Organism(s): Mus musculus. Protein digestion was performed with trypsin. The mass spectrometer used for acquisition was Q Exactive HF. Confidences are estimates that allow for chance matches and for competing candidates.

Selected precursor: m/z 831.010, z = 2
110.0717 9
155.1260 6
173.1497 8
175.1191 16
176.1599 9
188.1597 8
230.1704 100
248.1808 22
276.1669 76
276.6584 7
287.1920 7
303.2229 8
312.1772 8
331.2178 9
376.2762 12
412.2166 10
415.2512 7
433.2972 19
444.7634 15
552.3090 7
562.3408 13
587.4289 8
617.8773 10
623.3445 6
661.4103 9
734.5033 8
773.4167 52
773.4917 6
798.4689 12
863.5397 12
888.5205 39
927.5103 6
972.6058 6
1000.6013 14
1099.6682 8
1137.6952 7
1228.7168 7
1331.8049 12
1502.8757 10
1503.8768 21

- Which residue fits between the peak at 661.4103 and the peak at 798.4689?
  The two peaks differ by 137.0586; this matches histidine (H), residue mass 137.0589.

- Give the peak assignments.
  376.2762	y1
433.2972	y2
562.3408	y3
661.4103	y4
798.4689	y5
927.5103	y6
734.5033	b2
863.5397	b3
1000.6013	b4
1099.6682	b5
1228.7168	b6
972.6058	a4
110.0717	imm H
230.1704	intact tag

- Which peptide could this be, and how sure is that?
  [TMT6plex]-FK[TMT6plex]EHVEGK[TMT6plex], 0.99

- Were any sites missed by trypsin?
  The sequence shows 1: after K2.

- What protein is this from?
  Puromycin-sensitive aminopeptidase (Npepps, Q11011), residues 730 to 737.

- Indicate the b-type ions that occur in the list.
  b2, b3, b4, b5 and b6.

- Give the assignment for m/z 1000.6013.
  You are looking at b4 at m/z 1000.6013, which corresponds to the first 4 residues (FKEH), charge 1+.